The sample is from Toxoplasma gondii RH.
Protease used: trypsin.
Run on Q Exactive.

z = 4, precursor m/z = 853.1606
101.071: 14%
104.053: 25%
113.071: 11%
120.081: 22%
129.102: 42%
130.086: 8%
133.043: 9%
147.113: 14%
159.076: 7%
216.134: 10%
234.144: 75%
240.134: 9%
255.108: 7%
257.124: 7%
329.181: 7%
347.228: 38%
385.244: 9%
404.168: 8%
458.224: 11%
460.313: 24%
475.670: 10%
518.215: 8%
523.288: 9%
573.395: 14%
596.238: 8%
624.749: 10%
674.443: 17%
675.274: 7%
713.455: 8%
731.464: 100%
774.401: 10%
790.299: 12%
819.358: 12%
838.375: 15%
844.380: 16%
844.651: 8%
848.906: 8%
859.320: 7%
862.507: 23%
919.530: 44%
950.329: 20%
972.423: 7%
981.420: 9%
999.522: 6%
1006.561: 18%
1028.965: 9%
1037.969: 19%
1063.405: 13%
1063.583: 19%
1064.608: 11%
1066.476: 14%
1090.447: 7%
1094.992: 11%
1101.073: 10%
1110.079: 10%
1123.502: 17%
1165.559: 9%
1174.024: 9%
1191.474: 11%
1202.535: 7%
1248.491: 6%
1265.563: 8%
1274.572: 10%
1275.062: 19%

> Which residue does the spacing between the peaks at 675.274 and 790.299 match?
The step is 115.025; aspartate (D) has residue mass 115.027 and matches it.

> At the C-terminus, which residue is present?
Lysine (K).

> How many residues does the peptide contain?
A total of 33 residues.

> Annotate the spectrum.
147.113 [y1 +K]; 234.144 [y2 +S]; 347.228 [y3 +I]; 460.313 [y4 +L]; 573.395 [y5 +L]; 674.443 [y6 +T]; 731.464 [y7 +G]; 862.507 [y8 +M]; 919.530 [y9 +G]; 1006.561 [y10 +S]; 1063.583 [y11 +G]; 1110.079 [y23^2]; 329.181 [b3 +KEA]; 458.224 [b4 +E]; 675.274 [b6 +GC[Carbamidomethyl]]; 790.299 [b7 +D]; 950.329 [b8 +C[Carbamidomethyl]]; 475.670 [b8^2]; 1063.405 [b9 +L]; 1191.474 [b10 +Q]; 596.238 [b10^2]; 1248.491 [b11 +G]; 624.749 [b11^2]; 981.420 [b17^2]; 1037.969 [b18^2 +L]; 1066.476 [b19^2 +G]; 1094.992 [b20^2 +G]; 1123.502 [b21^2 +G]; 1174.024 [b22^2 +T]; 1202.535 [b23^2 +G]; 1274.572 [b25^2 +SG]; 129.102 [y1-H2O]; 130.086 [y1-NH3]; 216.134 [y2-H2O]; 713.455 [y7-H2O]; 523.288 [y11-H2O^2]; 999.522 [y21-NH3^2]; 1101.073 [y23-H2O^2]; 240.134 [b2-H2O]; 972.423 [b17-H2O^2]; 1028.965 [b18-H2O^2]; 1265.563 [b25-H2O^2]; 848.906 [precursor-NH3^4]; 159.076 [internal-GT]; 385.244 [internal-GTLL]; 101.071 [Imm-Q]; 104.053 [Imm-M]; 120.081 [Imm-F]; 133.043 [Imm-C(cam)]; 1275.062 [b25^2 M+1]

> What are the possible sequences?
KEAEGC[Carbamidomethyl]DC[Carbamidomethyl]LQGFQITHSLGGGTGSGMGTLLISK
P(correct): 99%